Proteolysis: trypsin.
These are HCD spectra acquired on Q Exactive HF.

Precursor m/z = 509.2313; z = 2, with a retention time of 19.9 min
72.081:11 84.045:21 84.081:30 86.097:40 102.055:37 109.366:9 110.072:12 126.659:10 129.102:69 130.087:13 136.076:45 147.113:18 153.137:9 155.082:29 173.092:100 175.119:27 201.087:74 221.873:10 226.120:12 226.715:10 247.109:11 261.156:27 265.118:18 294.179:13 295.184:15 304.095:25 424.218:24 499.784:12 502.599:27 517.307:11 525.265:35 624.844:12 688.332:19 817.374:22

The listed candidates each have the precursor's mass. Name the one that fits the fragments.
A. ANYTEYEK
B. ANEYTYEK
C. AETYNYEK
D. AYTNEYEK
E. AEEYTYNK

Answer: E
Count of matched b and y ions: 1 for A, 1 for B, 3 for C, 1 for D and 7 for E.

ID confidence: almost certain, 99%
Ions assigned:
immonium E-H2O	84.045
immonium K-NH3	84.081
immonium E	102.055
y1-H2O	129.102
y1-NH3	130.087
immonium Y	136.076
y1	147.113
a2	173.092
b2	201.087
internal-YT-H2O	247.109
y2	261.156
internal-YT	265.118
y3	424.218
y4	525.265
y5	688.332
y6	817.374